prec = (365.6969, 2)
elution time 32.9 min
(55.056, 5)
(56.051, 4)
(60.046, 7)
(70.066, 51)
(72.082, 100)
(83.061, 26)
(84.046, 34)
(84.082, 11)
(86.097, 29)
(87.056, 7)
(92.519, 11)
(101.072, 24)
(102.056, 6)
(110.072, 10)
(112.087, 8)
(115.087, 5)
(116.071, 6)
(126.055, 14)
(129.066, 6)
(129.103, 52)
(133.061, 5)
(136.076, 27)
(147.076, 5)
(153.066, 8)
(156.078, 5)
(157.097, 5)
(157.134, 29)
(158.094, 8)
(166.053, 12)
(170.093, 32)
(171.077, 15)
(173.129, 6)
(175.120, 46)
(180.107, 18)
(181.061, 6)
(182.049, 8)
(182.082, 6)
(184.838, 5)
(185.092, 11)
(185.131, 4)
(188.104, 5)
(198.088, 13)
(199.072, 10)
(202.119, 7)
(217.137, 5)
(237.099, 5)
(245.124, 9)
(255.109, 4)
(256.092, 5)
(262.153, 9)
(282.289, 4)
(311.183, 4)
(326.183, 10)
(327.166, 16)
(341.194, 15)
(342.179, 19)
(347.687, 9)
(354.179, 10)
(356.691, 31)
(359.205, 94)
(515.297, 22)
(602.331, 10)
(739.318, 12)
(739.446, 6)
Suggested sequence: QSGVPSR
Confidence: 0.99
Precursor error: +3.1 ppm
Share of listed intensity explained: 60%
Backbone bonds with an ion: 5 of 6
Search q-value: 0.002
Measured neutral mass: 729.379 Da
Cleavage: one end was not made by the enzyme
Order not shown by the fragments: G3-V4
Ions assigned: 72.082 imm(V) | 359.205 y3 | 129.103 internal-GV-CO | 70.066 imm(P) | 175.120 y1 | 84.046 imm(Q-NH3) | 356.691 prec-H2O++ | 101.072 a1 | 515.297 y5 | 342.179 y3-NH3 | 341.194 y3-H2O | 198.088 b2-H2O | 185.092 internal-PS | 199.072 b2-NH3 | 354.179 b4-H2O | 602.331 y6 | 262.153 y2 | 245.124 a3 | 158.094 y1-NH3 | 112.087 imm(R-NH3) | 60.046 imm(S) | 157.097 internal-GV | 256.092 b3-NH3 | 188.104 a2 | 255.109 b3-H2O

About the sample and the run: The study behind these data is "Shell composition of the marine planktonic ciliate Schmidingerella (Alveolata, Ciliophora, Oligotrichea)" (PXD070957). Recorded for this sample: organism: Schmidingerella; strain: SPMC 176; material: shells; medium: artificial seawater with f/2 medium, fed Heterocapsa triquetra and Isochrysis galbana; extract: proteinase K then trypsin digest. enzyme=trypsin. Recorded with HCD fragmentation (instrument: Q Exactive).